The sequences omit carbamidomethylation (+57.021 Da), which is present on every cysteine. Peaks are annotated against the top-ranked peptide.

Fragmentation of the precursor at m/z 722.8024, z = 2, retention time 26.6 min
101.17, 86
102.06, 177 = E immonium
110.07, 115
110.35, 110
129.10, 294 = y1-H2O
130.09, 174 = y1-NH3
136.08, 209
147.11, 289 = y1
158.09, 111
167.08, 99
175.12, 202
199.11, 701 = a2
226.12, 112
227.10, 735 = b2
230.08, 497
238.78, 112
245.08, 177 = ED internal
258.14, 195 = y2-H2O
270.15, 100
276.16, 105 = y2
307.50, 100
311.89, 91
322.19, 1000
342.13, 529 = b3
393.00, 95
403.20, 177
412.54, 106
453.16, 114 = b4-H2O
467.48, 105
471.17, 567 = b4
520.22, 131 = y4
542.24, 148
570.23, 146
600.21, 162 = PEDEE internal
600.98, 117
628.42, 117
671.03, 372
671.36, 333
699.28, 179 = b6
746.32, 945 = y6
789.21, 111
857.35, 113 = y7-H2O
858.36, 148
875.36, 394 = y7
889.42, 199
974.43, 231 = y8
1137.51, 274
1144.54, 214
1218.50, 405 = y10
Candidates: {"PEDEVEPEDEEK": "firm, 99%"}
Mods: none | Precursor mass error: +0.9 ppm | Backbone bonds with an ion: 8 of 11 | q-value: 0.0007 | Precursor neutral mass: 1443.590 Da

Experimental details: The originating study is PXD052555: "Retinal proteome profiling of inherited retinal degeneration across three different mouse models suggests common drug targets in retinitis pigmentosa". Species: Mus musculus. Sample details: material: retina; genotype: Pde6b rd10 homozygous; health: retinitis pigmentosa model; time: postnatal day 38; setting: dark rearing to postnatal day 28, then cyclic light rearing for 9 days; sex: male. Proteins were cut into peptides with trypsin. Note that the data were acquired on Q Exactive with HCD fragmentation.